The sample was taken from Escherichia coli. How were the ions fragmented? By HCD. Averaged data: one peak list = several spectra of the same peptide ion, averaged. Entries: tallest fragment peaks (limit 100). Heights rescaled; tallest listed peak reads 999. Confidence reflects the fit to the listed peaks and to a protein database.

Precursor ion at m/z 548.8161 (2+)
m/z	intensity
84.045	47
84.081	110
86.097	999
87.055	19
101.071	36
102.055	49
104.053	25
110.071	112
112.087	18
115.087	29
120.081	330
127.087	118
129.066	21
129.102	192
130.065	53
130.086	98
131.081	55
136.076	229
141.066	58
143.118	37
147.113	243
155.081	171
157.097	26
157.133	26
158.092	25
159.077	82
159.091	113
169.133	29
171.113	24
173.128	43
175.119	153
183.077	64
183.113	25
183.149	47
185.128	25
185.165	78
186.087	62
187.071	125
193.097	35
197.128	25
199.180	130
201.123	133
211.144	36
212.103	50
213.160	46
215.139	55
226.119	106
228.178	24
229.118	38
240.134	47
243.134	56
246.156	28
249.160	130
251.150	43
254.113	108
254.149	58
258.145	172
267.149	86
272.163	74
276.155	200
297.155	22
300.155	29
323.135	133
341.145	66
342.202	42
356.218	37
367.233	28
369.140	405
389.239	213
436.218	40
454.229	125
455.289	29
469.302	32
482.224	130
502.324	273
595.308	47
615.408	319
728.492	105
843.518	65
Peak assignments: 84.045 = a1, 84.081 = imm. K-NH3, 86.097 = imm. L/I, 102.055 = imm. E, 129.102 = y1-H2O, 130.086 = y1-NH3, 147.113 = y1, 155.081 = a2, 159.077 = AD-CO internal, 183.077 = b2, 187.071 = AD internal, 201.123 = DI-CO internal, 215.139 = LE-CO internal, 226.119 = a3, 229.118 = DI internal, 243.134 = LE internal, 254.113 = b3, 258.145 = y2-H2O, 276.155 = y2, 300.155 = ADI internal, 341.145 = a4, 342.202 = DII internal, 356.218 = LLE internal, 369.140 = b4, 389.239 = y3, 454.229 = a5, 455.289 = DIIL internal, 469.302 = ILLE internal, 482.224 = b5, 502.324 = y4, 595.308 = b6, 615.408 = y5, 728.492 = y6, 843.518 = y7
Assignment: E(pyro)AADIILLEK (confidence 0.99)
Mods: cyclisation to pyroglutamate on E1; Molecular formula: C50H85N11O16; Source protein: Magnesium-transporting ATPase, P-type 1 (mgtA, P0ABB8); Organism: Escherichia coli